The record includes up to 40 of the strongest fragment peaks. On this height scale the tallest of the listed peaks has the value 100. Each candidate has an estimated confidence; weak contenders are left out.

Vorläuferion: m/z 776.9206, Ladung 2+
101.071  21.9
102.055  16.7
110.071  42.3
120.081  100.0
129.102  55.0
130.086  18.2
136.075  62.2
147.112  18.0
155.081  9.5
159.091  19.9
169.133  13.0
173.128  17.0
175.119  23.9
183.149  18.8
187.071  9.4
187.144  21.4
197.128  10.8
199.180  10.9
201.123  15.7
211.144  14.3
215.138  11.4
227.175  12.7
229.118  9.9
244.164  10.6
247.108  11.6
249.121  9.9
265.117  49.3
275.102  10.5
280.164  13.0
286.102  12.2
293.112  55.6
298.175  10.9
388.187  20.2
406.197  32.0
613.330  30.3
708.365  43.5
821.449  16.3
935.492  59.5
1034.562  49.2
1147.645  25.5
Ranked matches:
* EYLLVNLGSELFR (0.99)
Molecular formula: C72H113N17O21
Monoisotopic mass: 1551.8297 Da
Precursor error: -2.0 ppm
Share of listed intensity explained: 58%
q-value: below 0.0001
From protein: Protein xmas (xmas, Q9U3V9)
Precursor neutral mass: 1551.827 Da
Stretches of unproven order: E1-Y2, G8-F12
Matched peaks: 175.119: y1, 708.365: y6, 821.449: y7, 935.492: y8, 1034.562: y9, 1147.645: y10, 293.112: b2, 406.197: b3, 275.102: b2-H2O, 388.187: b3-H2O, 102.055: a1, 265.117: a2, 199.180: int LL-CO, 227.175: int LL, 120.081: immonium F, 136.075: immonium Y

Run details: The sample material stems from Drosophila melanogaster. Enzyme: trypsin. Run on Q Exactive, fragmented with HCD.